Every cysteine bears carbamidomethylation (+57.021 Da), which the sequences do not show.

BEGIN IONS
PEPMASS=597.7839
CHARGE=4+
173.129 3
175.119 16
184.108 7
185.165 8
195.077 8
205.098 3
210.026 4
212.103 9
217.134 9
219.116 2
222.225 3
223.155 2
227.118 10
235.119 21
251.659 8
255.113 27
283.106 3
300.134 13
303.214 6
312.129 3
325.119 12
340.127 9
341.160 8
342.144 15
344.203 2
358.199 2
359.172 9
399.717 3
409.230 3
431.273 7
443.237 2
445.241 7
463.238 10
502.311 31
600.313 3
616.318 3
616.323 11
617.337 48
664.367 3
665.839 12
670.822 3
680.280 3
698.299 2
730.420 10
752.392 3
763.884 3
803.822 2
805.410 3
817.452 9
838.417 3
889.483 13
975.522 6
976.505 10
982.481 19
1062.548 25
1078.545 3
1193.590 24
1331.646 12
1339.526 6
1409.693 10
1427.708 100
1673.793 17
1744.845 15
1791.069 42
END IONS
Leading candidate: NPFGGGNAM(ox)VPHMSGTSLDAQKR (prob. 99%)
Chemical formula: C99H158N32O33S2; Calculated monoisotopic mass: 2387.1110 Da; Precursor error: -1.9 ppm; Intensity explained: 57%; Cleavages seen: 15 of 22; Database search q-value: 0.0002
Labelled peaks:
y1+: 175.119
y2+: 303.214
y3+: 431.273
y4+: 502.311
y4++: 251.659
y5+: 617.337
y6+: 730.420
y7+: 817.452
y7++: 409.230
y9+: 975.522
y10+: 1062.548
y11+: 1193.590
y13+: 1427.708
y14++: 763.884
y16+: 1744.845
b2+: 212.103
b3+: 359.172
y5-NH3+: 600.313
y13-H2O+: 1409.693
b2-NH3+: 195.077
b3-H2O+: 341.160
b3-NH3+: 342.144
a2+: 184.108
internal FG: 205.098
internal PH: 235.119

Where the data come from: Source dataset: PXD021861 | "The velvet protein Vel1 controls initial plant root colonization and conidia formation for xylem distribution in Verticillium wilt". The sample originates from Verticillium dahliae JR2. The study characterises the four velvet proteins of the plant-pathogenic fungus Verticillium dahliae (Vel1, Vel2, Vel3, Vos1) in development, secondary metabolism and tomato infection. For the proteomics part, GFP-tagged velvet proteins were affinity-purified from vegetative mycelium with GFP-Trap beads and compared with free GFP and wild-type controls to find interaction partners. Proteins were proteolysed with trypsin. Note that the instrument was Q Exactive HF. Where isotope peaks gave a fragment's charge, it was converted to its singly charged m/z.